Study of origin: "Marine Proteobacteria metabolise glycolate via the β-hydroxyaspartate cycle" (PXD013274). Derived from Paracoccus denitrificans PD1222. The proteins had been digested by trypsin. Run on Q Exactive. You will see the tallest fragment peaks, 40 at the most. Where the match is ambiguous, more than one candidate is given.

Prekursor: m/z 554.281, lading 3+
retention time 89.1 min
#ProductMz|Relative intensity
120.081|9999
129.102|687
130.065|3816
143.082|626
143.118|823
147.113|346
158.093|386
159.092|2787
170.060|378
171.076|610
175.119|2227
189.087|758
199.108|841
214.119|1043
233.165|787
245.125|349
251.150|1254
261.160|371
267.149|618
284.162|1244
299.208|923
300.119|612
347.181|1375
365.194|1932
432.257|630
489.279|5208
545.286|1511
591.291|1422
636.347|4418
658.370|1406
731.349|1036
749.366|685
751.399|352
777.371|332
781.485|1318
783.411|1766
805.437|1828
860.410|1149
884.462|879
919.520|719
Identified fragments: 120.081 (Imm-F) | 158.093 (y1-NH3) | 159.092 (Imm-W) | 175.119 (y1) | 245.125 (y2-NH3) | 251.150 (b2) | 347.181 (b3-H2O) | 365.194 (b3) | 432.257 (y4) | 489.279 (y5) | 591.291 (b5) | 636.347 (y6) | 777.371 (b6) | 783.411 (y7) | 860.410 (b7-H2O) | 884.462 (y8)
Rank 1: HLNPEWTFFGAVSR
Probability correct: 0.99
Elemental formula: C78H109N21O20 | Monoisotopic mass: 1659.8158 Da | Protein match: Cobyrinic acid a,c-diamide synthase (Pden_2913, A1B653) | Position in protein: 245-258 | Neutral mass: 1659.821 Da